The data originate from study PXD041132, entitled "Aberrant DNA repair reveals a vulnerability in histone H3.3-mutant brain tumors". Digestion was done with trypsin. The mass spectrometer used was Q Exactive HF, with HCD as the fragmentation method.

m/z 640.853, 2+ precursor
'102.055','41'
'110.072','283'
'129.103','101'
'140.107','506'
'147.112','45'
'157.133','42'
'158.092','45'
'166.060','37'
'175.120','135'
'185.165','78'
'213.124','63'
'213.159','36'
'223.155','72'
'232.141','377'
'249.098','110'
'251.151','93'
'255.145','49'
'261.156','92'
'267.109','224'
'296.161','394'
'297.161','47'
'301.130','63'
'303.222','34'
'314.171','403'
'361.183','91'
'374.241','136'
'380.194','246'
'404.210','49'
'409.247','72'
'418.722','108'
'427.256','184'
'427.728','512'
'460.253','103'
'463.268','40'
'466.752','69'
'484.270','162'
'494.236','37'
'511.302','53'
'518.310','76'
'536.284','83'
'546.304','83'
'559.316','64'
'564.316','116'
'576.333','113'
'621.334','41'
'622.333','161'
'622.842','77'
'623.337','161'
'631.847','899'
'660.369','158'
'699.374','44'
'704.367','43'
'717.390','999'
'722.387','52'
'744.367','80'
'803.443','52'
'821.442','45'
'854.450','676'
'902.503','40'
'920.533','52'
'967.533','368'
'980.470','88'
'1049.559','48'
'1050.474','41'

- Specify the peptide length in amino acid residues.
  Peptide length = 11 residues.

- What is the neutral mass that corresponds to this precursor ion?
  1279.691 Da, i.e. (m/z − 1.00728) × 2.

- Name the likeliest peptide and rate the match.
  EK[+56.0262]LHGTVVEGR [90%]

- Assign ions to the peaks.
  102.055 = a1, 110.072 = immonium H, 158.092 = y1-17, 175.120 = y1, 223.155 = int. LH-28, 232.141 = y2, 251.151 = int. LH, 296.161 = b2-18, 314.171 = b2, 361.183 = y3, 409.247 = b3-18, 418.722 = y8-18(2+), 427.256 = b3, 427.728 = y8(2+), 460.253 = y4, 484.270 = y9(2+), 546.304 = b4-18, 559.316 = y5, 564.316 = b4, 576.333 = y10(2+), 621.334 = b5, 631.847 = precursor-18(2+), 660.369 = y6, 699.374 = y7-18, 704.367 = b6-18, 717.390 = y7, 722.387 = b6, 803.443 = b7-18, 854.450 = y8, 902.503 = b8-18, 967.533 = y9, 1049.559 = b9

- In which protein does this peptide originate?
  RNA binding protein fox-1 homolog 1 (RBFOX1, Q9NWB1), residues 174 to 184 (shared; other genes: 1).

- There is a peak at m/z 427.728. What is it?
  That's y8(2+) at m/z 427.728, in other words the last 8 residues (HGTVVEGR), charge 2+.

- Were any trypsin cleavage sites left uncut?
  None were missed.

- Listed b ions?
  b2, b3, b4, b5, b6 and b9.